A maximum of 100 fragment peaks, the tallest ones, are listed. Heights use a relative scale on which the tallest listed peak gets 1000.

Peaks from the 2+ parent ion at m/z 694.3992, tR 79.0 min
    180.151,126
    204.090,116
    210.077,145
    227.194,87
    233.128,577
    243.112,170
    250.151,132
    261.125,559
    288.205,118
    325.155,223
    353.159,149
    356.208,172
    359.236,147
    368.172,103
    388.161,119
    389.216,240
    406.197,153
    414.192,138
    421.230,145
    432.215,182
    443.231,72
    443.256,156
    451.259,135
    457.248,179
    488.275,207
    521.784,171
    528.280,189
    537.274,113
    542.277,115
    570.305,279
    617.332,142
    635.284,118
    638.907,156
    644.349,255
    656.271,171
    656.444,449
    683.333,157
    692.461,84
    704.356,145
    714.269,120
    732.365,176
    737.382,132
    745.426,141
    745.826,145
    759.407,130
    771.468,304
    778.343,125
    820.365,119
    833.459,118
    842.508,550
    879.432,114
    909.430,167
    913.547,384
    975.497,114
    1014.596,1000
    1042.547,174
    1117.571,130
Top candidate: [+42.0106]-AFITAADALLAIR, probability 85%
Elemental formula: C64H106N16O18 | Precursor mass error: -2.3 ppm | Matched intensity: 44% | Backbone bonds with an ion: 8 of 12 | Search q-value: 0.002 | Neutral mass: 1386.784 Da | Order not shown by the fragments: A1-F2, A8-L10, I12-R13
Annotation:
ion	m/z
a2+	233.13
b2-H2O+	243.11
b2+	261.13
y2+	288.21
y3+	359.24
b4-H2O+	457.25
b5-H2O+	528.28
b6+	617.33
y6+	656.44
b7+	732.37
y7+	771.47
y8+	842.51
y9+	913.55
y10+	1014.60

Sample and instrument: The material is from Arabidopsis thaliana. GS-tagged KNL2 was affinity-purified on IgG magnetic beads from PSB-D cell extracts, separated by SDS-PAGE, and the gel lanes were sliced and digested in-gel with trypsin. Peptides were run on a C18 nanoLC coupled to a maXis plus UHR-QTOF with DDA and CID. Conditions of this sample: extract: IgG bead affinity purification, in-gel tryptic digest. The proteins were cleaved with trypsin. Mass spectrometer used: maXis.